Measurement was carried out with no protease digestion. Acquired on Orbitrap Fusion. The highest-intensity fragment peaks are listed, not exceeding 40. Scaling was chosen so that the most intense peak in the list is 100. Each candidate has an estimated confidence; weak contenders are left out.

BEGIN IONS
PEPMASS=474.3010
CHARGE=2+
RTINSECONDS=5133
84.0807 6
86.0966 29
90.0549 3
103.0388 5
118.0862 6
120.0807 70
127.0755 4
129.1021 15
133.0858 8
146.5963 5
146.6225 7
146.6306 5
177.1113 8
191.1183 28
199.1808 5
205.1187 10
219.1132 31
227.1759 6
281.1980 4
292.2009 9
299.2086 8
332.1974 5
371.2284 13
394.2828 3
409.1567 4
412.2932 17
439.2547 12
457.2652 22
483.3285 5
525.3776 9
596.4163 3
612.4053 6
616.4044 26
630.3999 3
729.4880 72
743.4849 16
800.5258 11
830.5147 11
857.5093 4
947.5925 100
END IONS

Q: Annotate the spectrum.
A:
y(1): 118.0862
y(2): 205.1187
y(6): 616.4044
y(7): 729.4880
y(8): 800.5258
b(2): 219.1132
b(3): 332.1974
b(6): 630.3999
b(7): 743.4849
b(8): 830.5147
a(2): 191.1183
parent: 947.5925
internal IL-28: 199.1808
internal IL: 227.1759
internal LGK: 299.2086
internal LGKI: 412.2932
imm. K-17: 84.0807
imm. L/I: 86.0966
imm. F: 120.0807

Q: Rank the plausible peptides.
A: {"FALGKILSV": "99%"}

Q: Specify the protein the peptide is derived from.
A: Acyl-CoA (8-3)-desaturase (FADS1, O60427), residues 239 to 247.

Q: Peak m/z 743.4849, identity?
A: That peak, m/z 743.4849, is b(7): the first 7 residues (FALGKIL), charge 1+.

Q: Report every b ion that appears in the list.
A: b2, b3, b6, b7 and b8.

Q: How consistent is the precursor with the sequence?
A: The mass error is +2.4 ppm, as the calculated m/z is 474.2999.